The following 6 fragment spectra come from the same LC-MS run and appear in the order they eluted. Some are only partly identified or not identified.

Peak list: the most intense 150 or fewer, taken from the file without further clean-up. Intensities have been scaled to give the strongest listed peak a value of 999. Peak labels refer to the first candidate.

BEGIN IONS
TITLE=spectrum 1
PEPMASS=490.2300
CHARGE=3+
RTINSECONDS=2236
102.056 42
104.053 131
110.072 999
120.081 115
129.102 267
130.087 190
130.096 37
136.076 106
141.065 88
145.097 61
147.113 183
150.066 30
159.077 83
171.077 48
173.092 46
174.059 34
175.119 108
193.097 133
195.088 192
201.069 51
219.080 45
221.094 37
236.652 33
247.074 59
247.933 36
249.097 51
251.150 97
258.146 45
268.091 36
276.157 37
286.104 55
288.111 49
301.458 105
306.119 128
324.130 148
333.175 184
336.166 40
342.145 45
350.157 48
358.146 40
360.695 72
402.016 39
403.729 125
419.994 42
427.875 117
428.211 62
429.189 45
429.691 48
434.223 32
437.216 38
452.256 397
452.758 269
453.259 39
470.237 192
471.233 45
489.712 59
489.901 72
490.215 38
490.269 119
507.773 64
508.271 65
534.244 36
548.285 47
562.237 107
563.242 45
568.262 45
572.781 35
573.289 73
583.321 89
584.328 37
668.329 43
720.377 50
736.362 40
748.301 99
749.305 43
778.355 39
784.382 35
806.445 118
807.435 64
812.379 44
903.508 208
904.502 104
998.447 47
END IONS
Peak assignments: y1 at 147.113, y2 at 276.157, y3 at 333.175, y4 at 470.237, y5 at 583.321, y6 at 720.377, y6²⁺ at 360.695, y7²⁺ at 434.223, y10²⁺ at 572.781, y11³⁺ at 427.875, b3 at 324.130, b7 at 748.301, b9 at 998.447, b10²⁺ at 568.262, y1-H2O at 129.102, y1-NH3 at 130.087, y2-H2O at 258.146, b3-H2O at 306.119, a2 at 159.077, prec³⁺ at 489.901, int. HG at 195.088, int. HL at 251.150, int. LHGE at 437.216, immonium E at 102.056, immonium H at 110.072, immonium F at 120.081, immonium Y at 136.076, y11³⁺ iso1 at 428.211, y5 iso1 at 584.328, b7 iso1 at 749.305
Putative peptide: GEHGYGFHLHGEK isolated at M+1
How sure: confident
Modified residues: none
Explained intensity: 50%
Protein: Na(+)/H(+) exchange regulatory cofactor NHE-RF (A0A481BZK7)
Protein's organism: Sus scrofa

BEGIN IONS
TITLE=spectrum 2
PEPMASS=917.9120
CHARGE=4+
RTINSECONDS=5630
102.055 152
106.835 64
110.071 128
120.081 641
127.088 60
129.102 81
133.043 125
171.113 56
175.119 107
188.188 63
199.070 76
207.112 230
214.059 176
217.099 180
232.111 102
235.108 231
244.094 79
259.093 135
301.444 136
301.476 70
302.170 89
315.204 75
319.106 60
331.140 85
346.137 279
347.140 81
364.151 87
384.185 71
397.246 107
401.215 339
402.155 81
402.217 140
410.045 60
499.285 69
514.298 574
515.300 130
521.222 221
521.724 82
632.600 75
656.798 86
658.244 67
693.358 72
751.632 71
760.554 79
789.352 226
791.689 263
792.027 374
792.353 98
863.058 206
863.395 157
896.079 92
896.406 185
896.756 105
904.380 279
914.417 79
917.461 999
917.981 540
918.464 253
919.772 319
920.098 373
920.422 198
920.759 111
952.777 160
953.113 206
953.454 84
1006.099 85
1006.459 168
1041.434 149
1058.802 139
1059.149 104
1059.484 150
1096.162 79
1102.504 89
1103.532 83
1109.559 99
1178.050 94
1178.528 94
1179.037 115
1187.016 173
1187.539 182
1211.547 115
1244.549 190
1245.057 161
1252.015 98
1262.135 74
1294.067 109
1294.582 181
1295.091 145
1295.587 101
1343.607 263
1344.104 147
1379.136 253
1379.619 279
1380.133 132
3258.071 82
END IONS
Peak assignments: y1 at 175.119, y3 at 401.215, y4 at 514.298, y6 at 789.352, y7 at 904.380, y8 at 1041.434, y8²⁺ at 521.222, y10 at 1211.547, y11²⁺ at 656.798, y19²⁺ at 1187.016, y19³⁺ at 791.689, y20²⁺ at 1244.549, y21²⁺ at 1294.067, y21³⁺ at 863.058, y22²⁺ at 1343.607, y22³⁺ at 896.079, y23²⁺ at 1379.136, y23³⁺ at 919.772, y24³⁺ at 952.777, y27³⁺ at 1058.802, b2 at 235.108, b3 at 364.151, y3-NH3 at 384.185, y19-H2O²⁺ at 1178.050, y19-NH3²⁺ at 1178.528, b2-H2O at 217.099, b3-H2O at 346.137, a2 at 207.112, int. VA at 171.113, int. DQ at 244.094, int. EE at 259.093, int. GTC(+57.02) at 319.106, int. C(+57.02)VA at 331.140, immonium E at 102.055, immonium H at 110.071, immonium F at 120.081, immonium C(cam) at 133.043, b3-H2O iso1 at 347.140, y3 iso1 at 402.217, y4 iso1 at 515.300, y8²⁺ iso1 at 521.724, y19³⁺ iso1 at 792.027, y21³⁺ iso1 at 863.395, y22³⁺ iso1 at 896.406, y23³⁺ iso1 at 920.098, y24³⁺ iso1 at 953.113, y24³⁺ iso2 at 953.454, y19-NH3²⁺ iso1 at 1179.037, y20²⁺ iso1 at 1245.057, y22²⁺ iso1 at 1344.104
Putative peptide: FSEEGTC(+57.02)VAVVDQRPINYC(+57.02)ETGLHDC(+57.02)DIPER isolated at M+2
How sure: confident
Modified residues: carbamidomethylation on C7, carbamidomethylation on C19 and carbamidomethylation on C26
Explained intensity: 60%

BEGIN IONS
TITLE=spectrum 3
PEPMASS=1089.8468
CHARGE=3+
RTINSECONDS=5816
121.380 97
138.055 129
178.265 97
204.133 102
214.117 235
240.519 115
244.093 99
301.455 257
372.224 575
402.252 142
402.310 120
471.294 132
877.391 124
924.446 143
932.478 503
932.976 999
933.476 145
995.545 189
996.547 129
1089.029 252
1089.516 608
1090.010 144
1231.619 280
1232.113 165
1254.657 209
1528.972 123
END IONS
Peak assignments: y2 at 204.133, y4 at 372.224, y5 at 471.294, y10 at 995.545, b3 at 244.093, y10 iso1 at 996.547
Putative peptide: AGDMGNC(+57.02)VPGMQQDGAPEEVKVPVQAEVPAGK isolated at M+2
How sure: doubtful
Other contenders: AGDMGNC(+57.02)VPGMQ(+0.98)QDGAPEEVKVPVQAEVPAGK isolated at M+1 (doubtful); AGDMGNC(+57.02)VPGMQQ(+0.98)DGAPEEVKVPVQAEVPAGK isolated at M+1 (doubtful)

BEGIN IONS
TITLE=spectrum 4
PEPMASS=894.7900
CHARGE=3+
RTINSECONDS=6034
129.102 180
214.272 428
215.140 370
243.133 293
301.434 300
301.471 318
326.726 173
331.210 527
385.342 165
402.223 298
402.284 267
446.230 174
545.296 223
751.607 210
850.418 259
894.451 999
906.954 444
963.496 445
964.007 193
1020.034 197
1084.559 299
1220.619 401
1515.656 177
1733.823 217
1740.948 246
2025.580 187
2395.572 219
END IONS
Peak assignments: y3 at 331.210, y4 at 446.230, y5 at 545.296, y15²⁺ at 850.418, y16²⁺ at 906.954, y17²⁺ at 963.496, y18²⁺ at 1020.034, y19²⁺ at 1084.559, y22²⁺ at 1220.619, b2 at 243.133, a2 at 215.140
Putative peptide: LESGQEIIIEERPGQELTDVN(+0.98)GVR
How sure: fairly confident
Modified residues: deamidation on N21
Explained intensity: 44%

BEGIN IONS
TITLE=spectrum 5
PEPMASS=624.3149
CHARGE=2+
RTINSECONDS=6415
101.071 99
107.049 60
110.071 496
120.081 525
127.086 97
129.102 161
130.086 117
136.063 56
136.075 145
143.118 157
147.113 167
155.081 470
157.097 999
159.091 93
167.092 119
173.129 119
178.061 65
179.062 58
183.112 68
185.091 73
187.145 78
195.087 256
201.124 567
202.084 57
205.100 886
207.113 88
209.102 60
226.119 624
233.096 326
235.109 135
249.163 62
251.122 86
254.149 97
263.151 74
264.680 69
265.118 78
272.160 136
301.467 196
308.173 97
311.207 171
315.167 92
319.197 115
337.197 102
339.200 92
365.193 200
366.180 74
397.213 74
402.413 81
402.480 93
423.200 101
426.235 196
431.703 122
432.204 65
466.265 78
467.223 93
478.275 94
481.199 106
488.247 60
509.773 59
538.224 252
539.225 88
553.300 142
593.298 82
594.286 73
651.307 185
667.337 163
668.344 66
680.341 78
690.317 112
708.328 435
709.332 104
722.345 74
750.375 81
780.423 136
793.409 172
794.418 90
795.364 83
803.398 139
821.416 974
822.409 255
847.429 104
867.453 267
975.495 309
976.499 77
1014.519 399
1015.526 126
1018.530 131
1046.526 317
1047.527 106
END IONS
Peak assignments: y1 at 147.113, y3 at 319.197, y4 at 466.265, y5 at 553.300, y6 at 667.337, y7 at 780.423, y8 at 867.453, y9 at 1014.519, b2 at 233.096, y1-H2O at 129.102, y1-NH3 at 130.086, a2 at 205.100, int. SLN at 315.167, immonium F at 120.081, y6 iso1 at 668.344, y9 iso1 at 1015.526
Putative peptide: TMFSLNSFATK isolated at M+1
How sure: confident
Modified residues: none
Explained intensity: 24%

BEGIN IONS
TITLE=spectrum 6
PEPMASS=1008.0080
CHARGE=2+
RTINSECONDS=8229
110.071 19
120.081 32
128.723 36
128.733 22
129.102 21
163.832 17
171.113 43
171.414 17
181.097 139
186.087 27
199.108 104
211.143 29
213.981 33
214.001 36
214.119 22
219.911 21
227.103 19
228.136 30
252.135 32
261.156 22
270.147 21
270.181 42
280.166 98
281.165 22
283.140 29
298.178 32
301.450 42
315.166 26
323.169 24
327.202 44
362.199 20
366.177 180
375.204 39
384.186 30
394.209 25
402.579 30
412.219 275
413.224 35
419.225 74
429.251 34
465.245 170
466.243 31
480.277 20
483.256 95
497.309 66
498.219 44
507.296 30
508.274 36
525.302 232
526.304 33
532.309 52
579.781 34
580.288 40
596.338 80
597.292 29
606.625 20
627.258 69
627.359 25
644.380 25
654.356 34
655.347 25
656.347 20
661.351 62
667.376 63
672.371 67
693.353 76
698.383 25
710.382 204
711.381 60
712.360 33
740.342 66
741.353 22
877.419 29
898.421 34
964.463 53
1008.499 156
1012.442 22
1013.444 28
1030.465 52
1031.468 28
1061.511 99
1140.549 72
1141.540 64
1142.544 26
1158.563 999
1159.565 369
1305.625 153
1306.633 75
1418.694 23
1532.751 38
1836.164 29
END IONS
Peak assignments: y2 at 261.156, y3 at 362.199, y4 at 419.225, y5 at 532.309, y6 at 661.351, y8 at 877.419, y9 at 964.463, y10 at 1061.511, y11 at 1158.563, y11²⁺ at 579.781, y12 at 1305.625, y13 at 1418.694, y14 at 1532.751, b2 at 186.087, b3 at 283.140, b4 at 384.186, b5 at 483.256, b6 at 597.292, b7 at 710.382, y1-H2O at 129.102, y11-H2O at 1140.549, b4-H2O at 366.177, b5-H2O at 465.245, b7-NH3 at 693.353, int. LG at 171.113, int. PT-H2O at 181.097, int. PT at 199.108, int. VN at 214.119, int. NL at 228.136, int. APT-H2O at 252.135, int. APT at 270.147, int. PTV-H2O at 280.166, int. PTV at 298.178, int. TVN at 315.166, int. VNL at 327.202, int. NLF at 375.204, int. PTVN at 412.219, int. PPSSE at 498.219, int. PTVNL at 525.302, int. PPSSEE at 627.258, int. PTVNLF at 672.371, immonium F at 120.081, int. PTVN iso1 at 413.224, int. PTVNL iso1 at 526.304, y11²⁺ iso1 at 580.288, b7 iso1 at 711.381, y11 iso1 at 1159.565, y12 iso1 at 1306.633
Putative peptide: (+43.01)-AAPTVNLFPPSSEELGTNK
How sure: fairly confident
Modified residues: carbamylation on the N-terminus
Explained intensity: 75%

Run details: Sampled organism(s): Sus scrofa domesticus. Protease for the digest: trypsin. Measured on Q Exactive HF (HCD).